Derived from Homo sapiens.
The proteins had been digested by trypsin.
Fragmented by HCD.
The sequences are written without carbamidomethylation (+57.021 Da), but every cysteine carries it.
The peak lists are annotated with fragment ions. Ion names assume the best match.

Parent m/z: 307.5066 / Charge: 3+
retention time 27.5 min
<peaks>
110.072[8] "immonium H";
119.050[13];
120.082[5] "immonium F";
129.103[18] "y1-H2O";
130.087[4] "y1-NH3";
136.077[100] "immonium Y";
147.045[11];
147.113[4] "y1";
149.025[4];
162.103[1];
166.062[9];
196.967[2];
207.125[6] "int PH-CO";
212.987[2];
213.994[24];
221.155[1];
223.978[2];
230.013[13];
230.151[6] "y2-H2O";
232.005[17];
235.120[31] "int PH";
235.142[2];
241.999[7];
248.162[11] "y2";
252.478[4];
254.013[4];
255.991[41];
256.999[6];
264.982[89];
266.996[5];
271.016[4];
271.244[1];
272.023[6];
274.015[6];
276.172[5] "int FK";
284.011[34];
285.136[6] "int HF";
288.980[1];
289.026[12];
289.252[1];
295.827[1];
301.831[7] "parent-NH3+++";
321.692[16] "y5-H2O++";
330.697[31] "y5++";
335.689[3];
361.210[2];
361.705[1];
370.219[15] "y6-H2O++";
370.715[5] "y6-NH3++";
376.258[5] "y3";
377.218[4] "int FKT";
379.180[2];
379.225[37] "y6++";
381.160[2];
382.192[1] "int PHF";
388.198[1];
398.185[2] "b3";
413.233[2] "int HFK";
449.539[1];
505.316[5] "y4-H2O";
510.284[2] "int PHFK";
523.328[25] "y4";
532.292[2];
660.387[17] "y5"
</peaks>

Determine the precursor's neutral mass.
Computed: 919.498 Da. Method: (m/z − 1.00728) × 3.

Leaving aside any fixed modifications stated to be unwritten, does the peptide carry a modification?
No, there is none to report.

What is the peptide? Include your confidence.
- YPHFKTK	99%